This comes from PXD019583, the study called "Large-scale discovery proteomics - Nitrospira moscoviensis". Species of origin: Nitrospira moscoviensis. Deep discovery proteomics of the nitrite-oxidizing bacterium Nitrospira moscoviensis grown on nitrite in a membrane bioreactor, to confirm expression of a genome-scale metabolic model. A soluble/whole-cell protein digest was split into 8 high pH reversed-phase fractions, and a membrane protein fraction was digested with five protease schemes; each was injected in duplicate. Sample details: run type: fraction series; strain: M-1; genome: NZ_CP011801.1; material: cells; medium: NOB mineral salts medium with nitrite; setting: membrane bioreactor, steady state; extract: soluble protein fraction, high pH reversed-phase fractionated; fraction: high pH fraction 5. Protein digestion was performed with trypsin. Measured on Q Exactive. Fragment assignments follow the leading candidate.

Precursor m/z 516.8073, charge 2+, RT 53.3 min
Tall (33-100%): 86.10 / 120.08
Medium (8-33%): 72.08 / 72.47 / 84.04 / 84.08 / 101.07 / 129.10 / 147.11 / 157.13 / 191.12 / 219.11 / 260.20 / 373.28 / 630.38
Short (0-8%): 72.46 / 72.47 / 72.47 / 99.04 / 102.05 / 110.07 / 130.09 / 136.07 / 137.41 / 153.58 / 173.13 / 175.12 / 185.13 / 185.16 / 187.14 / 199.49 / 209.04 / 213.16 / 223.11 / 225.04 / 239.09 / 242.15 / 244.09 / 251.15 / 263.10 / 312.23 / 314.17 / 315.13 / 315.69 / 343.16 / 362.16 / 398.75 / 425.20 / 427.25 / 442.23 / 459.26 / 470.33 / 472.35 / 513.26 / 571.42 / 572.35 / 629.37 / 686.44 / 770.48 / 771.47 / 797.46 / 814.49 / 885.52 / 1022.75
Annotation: 147.11 is y1+ | 260.20 is y2+ | 373.28 is y3+ | 472.35 is y4+ | 571.42 is y5+ | 686.44 is y6+ | 814.49 is y7+ | 219.11 is b2+ | 129.10 is y1-H2O+ | 130.09 is y1-NH3+ | 797.46 is y7-NH3+ | 398.75 is y7-H2O++ | 191.12 is a2+ | 185.16 is int. VL-CO | 213.16 is int. VL | 244.09 is int. QD | 312.23 is int. VVL | 314.17 is int. DVV | 315.13 is int. AQD | 343.16 is int. QDV | 442.23 is int. QDVV | 72.08 is imm(V) | 84.04 is imm(Q-NH3) | 84.08 is imm(K-NH3) | 86.10 is imm(L/I) | 101.07 is imm(Q) | 120.08 is imm(F)
Peptide candidates:
- FAQDVVLLK, high
Elemental formula: C49H81N11O13; Error: -1.4 ppm; Intensity explained: 70%; Cleavages seen: 7 of 8